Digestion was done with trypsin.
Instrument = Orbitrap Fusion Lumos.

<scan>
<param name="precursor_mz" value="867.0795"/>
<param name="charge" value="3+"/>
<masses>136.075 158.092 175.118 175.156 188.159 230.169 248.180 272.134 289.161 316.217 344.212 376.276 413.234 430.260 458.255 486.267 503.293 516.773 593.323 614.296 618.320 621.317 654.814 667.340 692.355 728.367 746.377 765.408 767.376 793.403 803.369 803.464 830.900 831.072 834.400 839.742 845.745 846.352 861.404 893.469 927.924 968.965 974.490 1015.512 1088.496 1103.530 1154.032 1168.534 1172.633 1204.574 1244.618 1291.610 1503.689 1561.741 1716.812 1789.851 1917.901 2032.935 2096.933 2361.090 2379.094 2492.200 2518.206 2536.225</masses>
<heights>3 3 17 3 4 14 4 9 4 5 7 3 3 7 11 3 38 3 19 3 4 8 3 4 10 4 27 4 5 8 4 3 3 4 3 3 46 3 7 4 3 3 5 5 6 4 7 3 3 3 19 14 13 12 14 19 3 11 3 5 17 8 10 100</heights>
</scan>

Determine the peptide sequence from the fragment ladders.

Precursor neutral mass is 2598.217 Da (m/z 867.0795, charge state 3+).

Reading the y ions from the C-terminus, with water plus a proton (19.018) as the start:
y1 175.118: +156.100 = R
y2 289.161: +114.043 = N
y4 503.293: +214.132 = perhaps L/I + T (order unknown)
y5 618.320: +115.027 = D
y6 746.377: +128.057 = Q
y7 861.404: +115.027 = D
y8 974.490: +113.086 = L/I
y9 1103.530: +129.040 = E
y10 1204.574: +101.044 = T
y11 1291.610: +87.036 = S
y13 1503.689: +212.079 = perhaps D + P (order unknown)
MH+ - last y ion: 1095.53 = a stretch of undetermined residues

b-ion series, N-terminus onward, starting at 1.007 (a proton):
b1 344.212: +343.205 = N with the terminal +229.16
b2 458.255: +114.043 = N
b3 621.317: +163.062 = Y
b4 692.355: +71.038 = A
b5 793.403: +101.048 = T
b(n) 2096.933: +1303.530 = a stretch of undetermined residues

From b 793.403, y 1503.689 and the neutral mass: 303.14 = perhaps M(+15.99) + R (order unknown)

Sequence with mass gaps: [TMT6plex]-NNYAT<gap 303.14><gap 212.079>STELDQD<gap 214.132>NR. L is written for L/I.

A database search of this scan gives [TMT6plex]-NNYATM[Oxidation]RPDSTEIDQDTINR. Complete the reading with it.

The gap of 303.14 is M[Oxidation]R, calculated 303.137.
The gap of 212.079 is PD, calculated 212.080.
The gap of 214.132 is TI, calculated 214.132.
Calculated mass 2598.218 Da; observed 2598.217 Da.

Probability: 0.99
Fragment assignments: {"p-CH4SO+++": 845.745, "y4": 503.293, "y6": 746.377, "b9-CH4SO": 1244.618, "b14-CH4SO": 1789.851, "a3": 593.323, "y1": 175.118, "cleaved tag": 230.169, "y11": 1291.610, "y13": 1503.689, "b12-CH4SO": 1561.741, "b2": 458.255, "b16-CH4SO": 2032.935, "b4": 692.355, "y2-NH3": 272.134, "b5": 793.403, "b3": 621.317, "y7": 861.404, "b1": 344.212, "a2": 430.260, "y8": 974.490, "a1": 316.217, "a5": 765.408, "y5": 618.320, "y9": 1103.530, "y6-H2O": 728.367, "y2": 289.161, "y1-NH3": 158.092, "b9++": 654.814, "b15-CH4SO": 1917.901, "immonium Y": 136.075, "y10": 1204.574, "y4-NH3": 486.267, "b16": 2096.933}